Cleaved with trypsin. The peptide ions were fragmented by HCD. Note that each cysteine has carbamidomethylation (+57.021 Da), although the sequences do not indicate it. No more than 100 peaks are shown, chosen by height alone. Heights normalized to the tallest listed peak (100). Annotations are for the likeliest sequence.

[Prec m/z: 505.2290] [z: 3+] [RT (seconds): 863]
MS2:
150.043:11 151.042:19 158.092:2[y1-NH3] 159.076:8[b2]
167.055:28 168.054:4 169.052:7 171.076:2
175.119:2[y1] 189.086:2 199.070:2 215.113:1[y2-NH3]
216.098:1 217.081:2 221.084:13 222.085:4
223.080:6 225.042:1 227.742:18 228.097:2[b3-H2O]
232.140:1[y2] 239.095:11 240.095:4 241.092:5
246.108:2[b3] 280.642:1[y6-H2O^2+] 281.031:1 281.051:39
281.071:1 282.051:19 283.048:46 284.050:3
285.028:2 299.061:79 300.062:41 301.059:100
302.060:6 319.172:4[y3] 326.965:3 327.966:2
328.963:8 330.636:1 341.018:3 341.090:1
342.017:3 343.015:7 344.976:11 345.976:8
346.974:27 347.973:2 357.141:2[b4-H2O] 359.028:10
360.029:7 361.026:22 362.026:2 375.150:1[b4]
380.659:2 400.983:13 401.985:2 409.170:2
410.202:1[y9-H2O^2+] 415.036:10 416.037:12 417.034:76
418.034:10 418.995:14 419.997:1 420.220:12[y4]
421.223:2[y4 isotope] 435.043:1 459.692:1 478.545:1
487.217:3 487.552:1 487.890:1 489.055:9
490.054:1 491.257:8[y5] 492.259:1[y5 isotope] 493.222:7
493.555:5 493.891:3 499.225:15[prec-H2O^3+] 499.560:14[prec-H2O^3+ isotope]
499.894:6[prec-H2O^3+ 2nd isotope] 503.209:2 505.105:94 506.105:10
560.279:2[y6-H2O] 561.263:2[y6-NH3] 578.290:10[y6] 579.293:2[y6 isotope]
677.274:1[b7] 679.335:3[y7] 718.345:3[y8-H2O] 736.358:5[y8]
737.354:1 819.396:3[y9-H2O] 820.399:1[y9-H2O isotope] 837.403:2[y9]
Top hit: TGSESSQTGTSATSGR
Posterior probability: 90%
Precursor error: -0.0 ppm | Intensity explained: 12% | Cleavages seen: 12 of 15 | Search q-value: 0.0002 | Measured neutral mass: 1512.665 Da